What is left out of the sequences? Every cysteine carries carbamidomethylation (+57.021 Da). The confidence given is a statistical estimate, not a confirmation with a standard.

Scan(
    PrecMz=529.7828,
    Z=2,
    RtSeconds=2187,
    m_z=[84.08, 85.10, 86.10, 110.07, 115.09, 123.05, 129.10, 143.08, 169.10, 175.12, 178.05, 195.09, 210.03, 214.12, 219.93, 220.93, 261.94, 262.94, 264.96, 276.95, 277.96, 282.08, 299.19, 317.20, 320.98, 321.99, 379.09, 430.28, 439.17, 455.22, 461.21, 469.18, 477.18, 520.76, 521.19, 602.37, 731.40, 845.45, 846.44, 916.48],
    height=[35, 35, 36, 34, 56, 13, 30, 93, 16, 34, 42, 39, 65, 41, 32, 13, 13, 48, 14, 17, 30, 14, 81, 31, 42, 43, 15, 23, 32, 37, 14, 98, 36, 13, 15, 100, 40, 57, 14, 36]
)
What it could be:
1) AAANEATAAIR (very strong)
Elemental formula: C43H75N15O16 | Matched intensity: 35% | Bonds covered: 6 of 10 | Precursor neutral mass: 1057.551 Da | Order not fixed by the main ion series: A6-T7, A8-I10
Peaks accounted for: {"immonium L/I": 86.10, "a2": 115.09, "b2": 143.08, "y1": 175.12, "b3": 214.12, "y4": 430.28, "y6": 602.37, "y7": 731.40, "y8": 845.45, "y9": 916.48}

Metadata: The digest was prepared with trypsin. Recorded on Q Exactive.